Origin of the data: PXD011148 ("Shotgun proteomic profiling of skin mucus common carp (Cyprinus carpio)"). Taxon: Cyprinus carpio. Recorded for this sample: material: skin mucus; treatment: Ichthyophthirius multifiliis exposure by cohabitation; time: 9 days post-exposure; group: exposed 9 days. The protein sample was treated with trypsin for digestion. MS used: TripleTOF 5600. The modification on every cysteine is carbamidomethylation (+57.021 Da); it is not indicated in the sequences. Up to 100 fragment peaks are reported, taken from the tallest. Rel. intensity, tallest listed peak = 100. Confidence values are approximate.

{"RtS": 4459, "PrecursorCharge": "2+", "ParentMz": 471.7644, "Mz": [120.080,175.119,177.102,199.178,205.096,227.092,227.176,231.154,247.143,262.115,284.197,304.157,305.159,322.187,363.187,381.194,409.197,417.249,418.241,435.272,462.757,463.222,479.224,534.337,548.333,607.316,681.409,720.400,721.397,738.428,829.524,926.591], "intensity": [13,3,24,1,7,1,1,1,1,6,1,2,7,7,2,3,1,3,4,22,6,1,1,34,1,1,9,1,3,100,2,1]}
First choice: GFGFVLFR (secure, 99%)
PTMs: none
Formula: C48H67N11O9
Calculated mass: 941.5123 Da
Mass error: +2.0 ppm
Matched intensity: 91%
Backbone bonds with an ion: 6 of 7
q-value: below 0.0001
Precursor neutral mass: 941.514 Da
Fragment matches: 120.080 -> F immonium, 175.119 -> y1, 177.102 -> a2, 205.096 -> b2, 247.143 -> internal FV, 262.115 -> b3, 305.159 -> y2-NH3, 322.187 -> y2, 417.249 -> internal GFVL, 418.241 -> y3-NH3, 435.272 -> y3, 462.757 -> prec-H2O++, 534.337 -> y4, 681.409 -> y5, 721.397 -> y6-NH3, 738.428 -> y6